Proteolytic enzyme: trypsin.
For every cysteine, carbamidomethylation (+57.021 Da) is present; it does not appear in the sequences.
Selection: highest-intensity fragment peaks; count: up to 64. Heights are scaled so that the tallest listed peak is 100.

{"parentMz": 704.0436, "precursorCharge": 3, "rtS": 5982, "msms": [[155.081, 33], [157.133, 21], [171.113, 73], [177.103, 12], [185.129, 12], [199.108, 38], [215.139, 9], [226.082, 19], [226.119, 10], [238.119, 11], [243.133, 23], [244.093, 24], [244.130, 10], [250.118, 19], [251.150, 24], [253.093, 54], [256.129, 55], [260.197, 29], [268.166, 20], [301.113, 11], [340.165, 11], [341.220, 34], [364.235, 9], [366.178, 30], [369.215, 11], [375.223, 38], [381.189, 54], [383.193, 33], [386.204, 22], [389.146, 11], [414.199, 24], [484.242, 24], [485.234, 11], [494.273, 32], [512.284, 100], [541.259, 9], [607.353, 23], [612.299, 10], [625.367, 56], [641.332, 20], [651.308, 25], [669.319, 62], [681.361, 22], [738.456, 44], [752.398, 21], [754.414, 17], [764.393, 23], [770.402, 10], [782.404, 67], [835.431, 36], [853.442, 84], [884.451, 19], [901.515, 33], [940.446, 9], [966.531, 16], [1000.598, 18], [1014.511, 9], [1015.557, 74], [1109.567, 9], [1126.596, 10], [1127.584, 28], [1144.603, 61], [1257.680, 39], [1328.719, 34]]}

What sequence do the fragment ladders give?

The precursor ion (m/z 704.0436, charge 3+) has a neutral mass of 2109.109 Da.

Reading from the C-terminal end, the y series starts at water plus a proton (19.018):
y2 260.197: +241.179 = a gap (could be K + L/I, in either order)
y3 375.223: +115.026 = D
y4 512.284: +137.061 = H
y5 625.367: +113.083 = L/I
y6 738.456: +113.089 = L/I
y7 901.515: +163.059 = Y
y8 1015.557: +114.042 = N
y9 1144.603: +129.046 = E
y10 1257.680: +113.077 = L/I
y11 1328.719: +71.039 = A
Gap between the last y ion and the whole peptide (MH+): 781.40 = an unresolved gap

b ladder from the N-terminus, baseline proton = 1.007:
b2 199.108: +198.101 = a gap (could be P + T, in either order)
b3 256.129: +57.021 = G
b4 369.215: +113.086 = L/I
b5 484.242: +115.027 = D
b6 541.259: +57.017 = G
b7 612.299: +71.040 = A
b8 669.319: +57.020 = G
b9 782.404: +113.085 = L/I
b10 853.442: +71.038 = A
b11 966.531: +113.089 = L/I

From these steps alone: [198.101 Da]GLDGAGLALENYLLHD[241.179 Da]. Leu and Ile weigh the same, so both are written L.

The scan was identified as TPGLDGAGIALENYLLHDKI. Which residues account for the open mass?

198.101 = TP (calculated 198.100)
241.179 = KI (calculated 241.179)
Calculated mass 2109.111 Da; observed 2109.109 Da.

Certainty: firm
Annotated peaks: y2+ at 260.197 | y3+ at 375.223 | y4+ at 512.284 | y5+ at 625.367 | y6+ at 738.456 | y7+ at 901.515 | y8+ at 1015.557 | y9+ at 1144.603 | y10+ at 1257.680 | y11+ at 1328.719 | b2+ at 199.108 | b3+ at 256.129 | b4+ at 369.215 | b5+ at 484.242 | b6+ at 541.259 | b7+ at 612.299 | b8+ at 669.319 | b9+ at 782.404 | b10+ at 853.442 | b11+ at 966.531 | y4-H2O+ at 494.273 | y5-H2O+ at 607.353 | y9-H2O+ at 1126.596 | y9-NH3+ at 1127.584 | b3-H2O+ at 238.119 | b8-H2O+ at 651.308 | b9-H2O+ at 764.393 | b10-H2O+ at 835.431 | a2+ at 171.113 | a4+ at 341.220 | a8+ at 641.332 | a9+ at 754.414 | PG internal at 155.081 | IA-CO internal at 157.133 | IA internal at 185.129 | LE-CO internal at 215.139 | EN-H2O internal at 226.082 | LE internal at 243.133 | EN internal at 244.093 | DK internal at 244.130 | LH internal at 251.150 | HD internal at 253.093 | PGL internal at 268.166 | DGAG internal at 301.113 | LLH internal at 364.235 | LHD internal at 366.178 | HDK internal at 381.189 | PGLD internal at 383.193